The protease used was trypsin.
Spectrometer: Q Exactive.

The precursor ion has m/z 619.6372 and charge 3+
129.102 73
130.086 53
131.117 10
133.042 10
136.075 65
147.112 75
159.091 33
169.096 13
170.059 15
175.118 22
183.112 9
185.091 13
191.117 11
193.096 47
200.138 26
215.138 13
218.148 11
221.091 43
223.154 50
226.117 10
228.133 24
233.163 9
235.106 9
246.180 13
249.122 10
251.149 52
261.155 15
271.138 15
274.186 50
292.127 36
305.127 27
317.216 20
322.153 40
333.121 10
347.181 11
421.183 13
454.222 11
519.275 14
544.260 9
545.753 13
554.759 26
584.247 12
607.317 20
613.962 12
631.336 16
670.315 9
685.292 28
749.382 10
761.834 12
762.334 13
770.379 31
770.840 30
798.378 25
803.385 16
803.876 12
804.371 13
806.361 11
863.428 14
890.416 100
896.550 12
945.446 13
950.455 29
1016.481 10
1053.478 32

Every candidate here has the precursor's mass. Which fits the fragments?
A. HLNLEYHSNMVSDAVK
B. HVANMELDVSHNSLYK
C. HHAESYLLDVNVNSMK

Choice A, HLNLEYHSNMVSDAVK. Matched b and y ions by option: 16 for A, 1 for B and 1 for C.

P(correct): 99%
Matched peaks: b7-NH3 890.416, y1 147.112, y1-H2O 129.102, Y immonium 136.075, y1-NH3 130.086, b2 251.149, a2 223.154, b6 770.379, b13^2 770.840, y9 950.455, int. LN-CO 200.138, b9^2 554.759, int. LN 228.133, b5 607.317, y3 317.216, y8 863.428, y5 519.275, b13-NH3^2 762.334, y2 246.180, y14^2 isotope 804.371, b9-H2O^2 545.753, precursor-NH3^3 613.962, b13-H2O^2 761.834, y14^2 803.876, b3-H2O 347.181, b14^2 806.361, b7^2 454.222, int. SNM 333.121, y7 749.382, y10^2 544.260